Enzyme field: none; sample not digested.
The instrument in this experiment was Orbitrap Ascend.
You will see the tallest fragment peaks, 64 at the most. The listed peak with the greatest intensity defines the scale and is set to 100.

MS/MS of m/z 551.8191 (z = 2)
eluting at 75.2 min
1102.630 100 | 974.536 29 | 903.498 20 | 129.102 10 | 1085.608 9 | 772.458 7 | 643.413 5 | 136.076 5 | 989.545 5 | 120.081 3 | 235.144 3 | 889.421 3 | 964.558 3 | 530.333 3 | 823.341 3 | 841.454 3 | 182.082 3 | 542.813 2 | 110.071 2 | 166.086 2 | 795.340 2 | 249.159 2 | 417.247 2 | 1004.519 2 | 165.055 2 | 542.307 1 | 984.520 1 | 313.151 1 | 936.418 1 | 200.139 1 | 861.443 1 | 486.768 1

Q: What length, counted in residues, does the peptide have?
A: The peptide is 9 residues long.

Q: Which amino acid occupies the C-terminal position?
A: The residue is leucine or isoleucine (L/I).

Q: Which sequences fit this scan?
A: KAMELIREL
Estimated confidence: very strong

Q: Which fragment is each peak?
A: 417.247 y3 | 530.333 y4 | 643.413 y5 | 772.458 y6 | 903.498 y7 | 974.536 y8 | 200.139 b2 | 542.813 parent-H2O++ | 1102.630 parent

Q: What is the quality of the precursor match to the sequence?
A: Error +1.8 ppm vs. calculated m/z 551.8181.

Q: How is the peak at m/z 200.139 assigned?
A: Peak m/z 200.139 -> b2: the first 2 residues (KA), charge 1+.